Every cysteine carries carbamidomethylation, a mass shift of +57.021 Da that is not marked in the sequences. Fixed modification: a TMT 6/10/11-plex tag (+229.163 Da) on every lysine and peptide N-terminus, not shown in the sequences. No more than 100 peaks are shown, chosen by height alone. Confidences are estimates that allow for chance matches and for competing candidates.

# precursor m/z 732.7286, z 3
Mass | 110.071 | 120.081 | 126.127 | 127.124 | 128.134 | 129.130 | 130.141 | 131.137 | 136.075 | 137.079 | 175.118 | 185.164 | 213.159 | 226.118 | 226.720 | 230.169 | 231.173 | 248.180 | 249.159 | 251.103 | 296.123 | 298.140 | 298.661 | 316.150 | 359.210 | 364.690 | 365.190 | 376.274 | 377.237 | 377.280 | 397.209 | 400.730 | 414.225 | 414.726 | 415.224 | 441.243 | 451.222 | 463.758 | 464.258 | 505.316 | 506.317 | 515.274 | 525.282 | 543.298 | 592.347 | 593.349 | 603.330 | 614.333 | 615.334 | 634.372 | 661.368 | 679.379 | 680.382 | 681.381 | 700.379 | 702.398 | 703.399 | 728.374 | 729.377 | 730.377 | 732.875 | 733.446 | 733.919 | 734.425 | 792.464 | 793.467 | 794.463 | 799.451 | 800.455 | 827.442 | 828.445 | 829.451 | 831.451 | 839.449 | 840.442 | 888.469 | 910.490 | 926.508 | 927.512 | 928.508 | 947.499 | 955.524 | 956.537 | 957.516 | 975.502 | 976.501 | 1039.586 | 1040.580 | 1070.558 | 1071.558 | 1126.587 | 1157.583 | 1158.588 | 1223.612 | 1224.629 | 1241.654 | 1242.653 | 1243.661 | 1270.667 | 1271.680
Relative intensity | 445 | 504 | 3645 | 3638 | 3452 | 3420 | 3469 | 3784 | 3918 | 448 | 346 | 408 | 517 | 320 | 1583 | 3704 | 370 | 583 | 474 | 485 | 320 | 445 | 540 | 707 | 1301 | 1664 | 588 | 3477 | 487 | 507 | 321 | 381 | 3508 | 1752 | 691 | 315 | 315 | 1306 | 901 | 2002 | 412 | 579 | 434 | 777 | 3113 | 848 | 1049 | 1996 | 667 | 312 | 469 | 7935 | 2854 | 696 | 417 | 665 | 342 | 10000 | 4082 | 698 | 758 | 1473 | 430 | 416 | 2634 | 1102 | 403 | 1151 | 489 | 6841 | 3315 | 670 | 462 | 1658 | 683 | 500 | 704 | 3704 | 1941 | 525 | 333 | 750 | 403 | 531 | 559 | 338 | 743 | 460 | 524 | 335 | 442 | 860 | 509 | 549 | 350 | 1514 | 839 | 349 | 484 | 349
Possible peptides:
  EPSANVVLSDYISSEK, 0.99
Modifications: only the fixed ones
Elemental formula: C91[13C]8H160N20[15N]2O33
Monoisotopic mass: 2195.1727 Da
Mass error: -4.0 ppm
Explained intensity: 78%
Bond coverage: 14 of 15
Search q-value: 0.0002
Order not shown by the fragments: P2-S3
Identified fragments: 728.37 [b5], 679.38 [y4], 827.44 [b6], 729.38 [b5 iso1], 136.08 [immonium Y], 131.14 [reporter ion], 230.17 [tag ion], 926.51 [b7], 126.13 [reporter ion], 127.12 [reporter ion], 376.27 [y1], 130.14 [reporter ion], 128.13 [reporter ion], 129.13 [reporter ion], 828.45 [b6 iso1], 592.35 [y3], 680.38 [y4 iso1], 792.46 [y5], 505.32 [y2], 614.33 [b4], 927.51 [b7 iso1], 1241.65 [b10], 359.21 [b1], 799.45 [a6], 793.47 [y5 iso1], 1157.58 [y8], 593.35 [y3 iso1], 1242.65 [b10 iso1], 543.30 [b3], 955.52 [y6], 1039.59 [b8], 316.15 [internal LSD], 910.49 [y15-H2O 2+], 730.38 [b5 iso2], 681.38 [y4 iso2], 829.45 [b6 iso2], 615.33 [b4 iso1], 928.51 [b7 iso2], 1070.56 [y7], 213.16 [internal VL], 1158.59 [y8 iso1], 377.28 [y1 iso1], 800.46 [a6 iso1], 1270.67 [y9], 661.37 [y4-H2O], 1040.58 [b8 iso1], 137.08 [immonium Y iso1], 298.14 [internal LSD-H2O], 525.28 [b3-H2O], 700.38 [a5], 506.32 [y2 iso1], 185.16 [internal VL-CO], 794.46 [y5 iso2], 956.54 [y6 iso1], 231.17 [tag ion iso1], 1271.68 [y9 iso1], 1243.66 [b10 iso2], 1071.56 [y7 iso1], 451.22 [internal YISS]

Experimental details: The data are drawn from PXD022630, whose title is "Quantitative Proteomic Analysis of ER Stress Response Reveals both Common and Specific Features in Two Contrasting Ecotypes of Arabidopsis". The origin of the sample is Arabidopsis thaliana. Recorded for this sample: material: whole seedlings. The enzyme used for digestion was trypsin. Spectra from Q Exactive, fragmentation method HCD.